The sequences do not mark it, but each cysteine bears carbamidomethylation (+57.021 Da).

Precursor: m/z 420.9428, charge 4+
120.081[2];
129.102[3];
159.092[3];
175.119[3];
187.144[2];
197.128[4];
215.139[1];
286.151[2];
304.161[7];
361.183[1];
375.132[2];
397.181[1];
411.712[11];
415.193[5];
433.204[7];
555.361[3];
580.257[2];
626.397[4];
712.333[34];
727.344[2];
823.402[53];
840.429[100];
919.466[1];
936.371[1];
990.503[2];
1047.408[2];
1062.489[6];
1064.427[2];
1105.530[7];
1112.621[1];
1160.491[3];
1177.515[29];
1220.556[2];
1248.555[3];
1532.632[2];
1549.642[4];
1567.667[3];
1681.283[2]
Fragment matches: y1+ = 175.119, y2+ = 304.161, y3+ = 433.204, y13+ = 1567.667, b9+ = 1062.489, b10+ = 1177.515, b11+ = 1248.555, y2-H2O+ = 286.151, y3-H2O+ = 415.193, y13-H2O+ = 1549.642, b10-NH3+ = 1160.491, a11+ = 1220.556
Sequence: IQVLQQQADDAEER + a calcium ion in place of two protons (+37.947 Da) (site open) (0.40) / something else (0.60)
Observed mass: 1679.742 Da

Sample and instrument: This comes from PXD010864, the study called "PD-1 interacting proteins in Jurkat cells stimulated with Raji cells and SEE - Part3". The sample is from Homo sapiens. Affinity purification-mass spectrometry of Twin-Strep-tagged PD-1 expressed in Jurkat T cells to define the PD-1 interactome after contact with Raji B cells, with or without PD-L1 and the superantigen SEE. Cells were lysed before or 2 and 5 min after contact, with untagged PD-1 Jurkat cells as specificity controls, in three biological replicates. The runs here are peak lists from data-dependent runs used for spectral library building. The sample: strain: Jurkat T cells with Raji B cells; material: cell lysate; extract: Strep-Tactin affinity purification of PD-1 complexes. The peptides result from digestion with trypsin. What were the spectra measured on? Orbitrap Fusion Lumos. These are deconvoluted peaks, so an ion of higher charge, the precursor included, can appear at its 1+ m/z.